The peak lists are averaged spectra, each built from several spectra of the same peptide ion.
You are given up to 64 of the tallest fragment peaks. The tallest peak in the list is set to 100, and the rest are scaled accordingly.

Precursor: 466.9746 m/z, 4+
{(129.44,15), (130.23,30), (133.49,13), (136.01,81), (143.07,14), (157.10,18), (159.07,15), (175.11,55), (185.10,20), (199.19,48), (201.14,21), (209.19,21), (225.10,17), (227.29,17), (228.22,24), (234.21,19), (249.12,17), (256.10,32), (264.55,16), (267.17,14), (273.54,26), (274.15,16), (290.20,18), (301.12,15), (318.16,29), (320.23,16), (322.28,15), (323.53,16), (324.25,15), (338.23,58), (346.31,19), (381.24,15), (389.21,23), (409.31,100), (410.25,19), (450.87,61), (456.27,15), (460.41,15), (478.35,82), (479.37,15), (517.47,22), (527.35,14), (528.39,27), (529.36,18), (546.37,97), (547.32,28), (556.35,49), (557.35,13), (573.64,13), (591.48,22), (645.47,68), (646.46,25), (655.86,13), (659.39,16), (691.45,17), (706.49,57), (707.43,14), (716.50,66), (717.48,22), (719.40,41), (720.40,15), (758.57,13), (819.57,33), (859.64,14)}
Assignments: 136.01 (imm. Y), 175.11 (y_1), 201.14 (b_2), 320.23 (b_3-H2O), 322.28 (y_2), 338.23 (b_3), 381.24 (a_4), 409.31 (y_3 or b_4), 517.47 (y_8 2+), 528.39 (y_4-H2O or a_5), 546.37 (y_4), 547.32 (y_4 isotope), 556.35 (b_5), 557.35 (b_5 isotope), 645.47 (y_5), 646.46 (y_5 isotope), 691.45 (a_6), 716.50 (y_6), 717.48 (y_6 isotope), 719.40 (b_6), 720.40 (b_6 isotope)
Interpretation: AEHAFYLDW(ox)AVHSFR
Est. probability: 99%
Modifications: oxidation on W9
Backbone bonds with an ion: 10 of 14

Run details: The sample was obtained from Zea mays. Dissociation method: HCD. Fragment tolerance: 0.5 m/z.